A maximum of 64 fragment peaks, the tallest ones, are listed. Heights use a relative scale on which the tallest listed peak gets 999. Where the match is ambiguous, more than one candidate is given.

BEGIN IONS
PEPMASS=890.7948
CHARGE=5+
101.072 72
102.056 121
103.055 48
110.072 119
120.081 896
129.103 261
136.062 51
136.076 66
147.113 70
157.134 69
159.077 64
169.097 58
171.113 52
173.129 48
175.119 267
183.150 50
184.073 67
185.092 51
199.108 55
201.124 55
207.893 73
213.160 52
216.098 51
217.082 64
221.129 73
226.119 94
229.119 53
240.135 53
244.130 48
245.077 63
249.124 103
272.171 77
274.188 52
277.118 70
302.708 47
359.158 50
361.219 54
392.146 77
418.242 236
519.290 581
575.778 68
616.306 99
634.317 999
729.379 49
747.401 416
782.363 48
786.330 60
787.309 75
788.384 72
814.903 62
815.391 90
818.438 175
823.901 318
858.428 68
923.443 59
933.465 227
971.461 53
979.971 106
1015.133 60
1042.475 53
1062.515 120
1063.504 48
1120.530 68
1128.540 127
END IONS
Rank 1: DKDSQPDHQRPASLAPTNLS(+79.97)DPDDKDTDTFEDAIDTGSVR (70%); else DKDSQPDHQRPASLAPT(+79.97)NLSDPDDKDTDTFEDAIDTGSVR (10%)
The doubt is over which residue is modified.
Fragment matches (best match):
imm Q	101.072
imm E	102.056
imm H	110.072
imm F	120.081
int AS	159.077
int PA	169.097
int PT-CO	171.113
int SL-CO	173.129
y1	175.119
int PT	199.108
int SL	201.124
int SQ	216.098
int DT	217.082
int TF-CO	221.129
b2-H2O	226.119
int ID	229.119
b2	244.130
int ED	245.077
int TF	249.124
y2	274.188
int FE	277.118
b3	359.158
y3	361.219
int FED	392.146
y4	418.242
y5	519.290
y6-H2O	616.306
y6	634.317
y7	747.401
b7	786.330
b14(2+)	788.384
b15-NH3(2+)	815.391
y8	818.438
b15(2+)	823.901
y9	933.465
b18-NH3(2+)	971.461
b18(2+)	979.971
y10	1062.515
b21-H3PO4(2+)	1128.540

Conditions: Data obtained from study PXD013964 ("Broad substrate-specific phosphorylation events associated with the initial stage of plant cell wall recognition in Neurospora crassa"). Source organism: Neurospora crassa. The study asks how Neurospora crassa changes protein phosphorylation in the first minutes after sensing plant cell wall-related sugars. Sucrose-grown wild-type mycelium was starved briefly, then shifted for 2 min to D-galacturonic acid plus L-rhamnose, D-glucose, D-xylose, cellobiose or glucomannodextrins, or kept for 1 h without carbon, with 4 biological replicates. Global proteome and IMAC-enriched phosphoproteome were measured label-free. Experimental condition: strain: FGSC 2489; genotype: wild type; medium: Vogel's salts, pre-grown on 2% sucrose; treatment: D-xylose; dose: 2 mM; time: 2 minute; extract: IMAC phosphopeptide enrichment. Protein cleavage by trypsin. The instrument was Q Exactive.